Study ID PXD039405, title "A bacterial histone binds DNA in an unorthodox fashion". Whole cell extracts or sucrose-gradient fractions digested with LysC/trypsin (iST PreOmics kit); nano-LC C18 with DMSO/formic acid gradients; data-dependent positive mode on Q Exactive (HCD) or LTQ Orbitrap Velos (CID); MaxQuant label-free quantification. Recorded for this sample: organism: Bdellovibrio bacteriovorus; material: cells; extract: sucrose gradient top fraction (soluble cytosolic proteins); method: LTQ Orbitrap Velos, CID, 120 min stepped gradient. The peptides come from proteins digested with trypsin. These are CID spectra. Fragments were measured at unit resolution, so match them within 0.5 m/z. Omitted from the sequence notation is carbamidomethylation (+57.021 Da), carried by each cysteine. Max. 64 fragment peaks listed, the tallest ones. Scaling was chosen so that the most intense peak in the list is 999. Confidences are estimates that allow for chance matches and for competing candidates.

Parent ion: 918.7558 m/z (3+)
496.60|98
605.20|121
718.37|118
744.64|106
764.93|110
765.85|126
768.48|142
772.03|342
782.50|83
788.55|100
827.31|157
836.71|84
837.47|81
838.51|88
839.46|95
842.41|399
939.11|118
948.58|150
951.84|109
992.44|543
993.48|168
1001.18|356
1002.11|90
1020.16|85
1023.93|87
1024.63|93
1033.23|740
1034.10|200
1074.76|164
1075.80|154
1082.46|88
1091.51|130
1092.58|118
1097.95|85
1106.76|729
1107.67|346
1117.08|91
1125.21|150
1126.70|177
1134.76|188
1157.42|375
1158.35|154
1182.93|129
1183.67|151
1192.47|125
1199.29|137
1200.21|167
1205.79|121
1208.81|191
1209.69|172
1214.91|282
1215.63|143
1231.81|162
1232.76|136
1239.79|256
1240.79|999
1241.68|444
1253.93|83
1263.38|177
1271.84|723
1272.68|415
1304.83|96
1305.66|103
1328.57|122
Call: VLNDTFGIEHGTM[Oxidation]MTVHSYTNDQK
Estimated confidence: 0.55
Lower-ranked matches: VLNDTFGIEHGTMM[Oxidation]TVHSYTNDQK (0.25); VLNESFGIEHGTM[Oxidation]MTVHSYTNDQK (0.15)
Measured neutral mass: 2753.246 Da
Annotated peaks (best match):
605.20 y(5)
768.48 y(6)
772.03 y(20)+++
992.44 y(8)
993.48 y(8) M+1
1033.23 y(18)++
1091.51 y(9)
1106.76 y(19)++
1157.42 y(20)++
1183.67 b(11)
1192.47 y(10)
1214.91 y(21)++
1240.79 b(22)++
1271.84 y(22)++
1304.83 b(23)++
1328.57 y(23)++